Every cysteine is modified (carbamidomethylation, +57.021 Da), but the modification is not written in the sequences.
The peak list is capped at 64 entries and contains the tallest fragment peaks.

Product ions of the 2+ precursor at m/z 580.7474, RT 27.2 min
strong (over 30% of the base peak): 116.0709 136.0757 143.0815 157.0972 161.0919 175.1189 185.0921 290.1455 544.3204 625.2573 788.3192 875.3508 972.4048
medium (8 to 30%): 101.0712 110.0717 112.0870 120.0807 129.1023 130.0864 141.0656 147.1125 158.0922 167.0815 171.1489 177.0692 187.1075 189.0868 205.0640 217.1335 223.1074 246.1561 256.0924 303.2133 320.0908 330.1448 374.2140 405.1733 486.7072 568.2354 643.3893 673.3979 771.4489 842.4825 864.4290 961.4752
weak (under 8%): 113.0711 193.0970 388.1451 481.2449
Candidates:
* STPSYGYDDR [very high]
Mods: none | Elemental formula: C49H69N13O20 | Calculated mass: 1159.4782 Da | Explained intensity: 59% | Observed mass: 1159.480 Da
Assigned peaks:
immonium R-NH3 112.0870
immonium Y 136.0757
internal PS-CO 157.0972
y1-NH3 158.0922
a2 161.0919
internal PS-H2O 167.0815
y1 175.1189
internal PS 185.0921
b2 189.0868
y2 290.1455
y3-NH3 388.1451
y3 405.1733
y8++ 486.7072
y4 568.2354
y5 625.2573
y6 788.3192
y7 875.3508
y8 972.4048

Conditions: Derived from Synechococcus elongatus PCC 7942 = FACHB-805. Isolated thylakoid membranes digested in-solution with trypsin (Rapigest, ammonium bicarbonate), C18 StageTip desalting; nanoLC-MS/MS on a Q Exactive in data-dependent top-10 mode; label-free quantification in Progenesis QI. Sample details: strain: PCC 7942; material: isolated thylakoid membranes; genotype: wild type; medium: BG11; treatment: growth light (40 µmol photons m-2 s-1); time: 14 days. The digestion used trypsin. What were the spectra measured on? Q Exactive.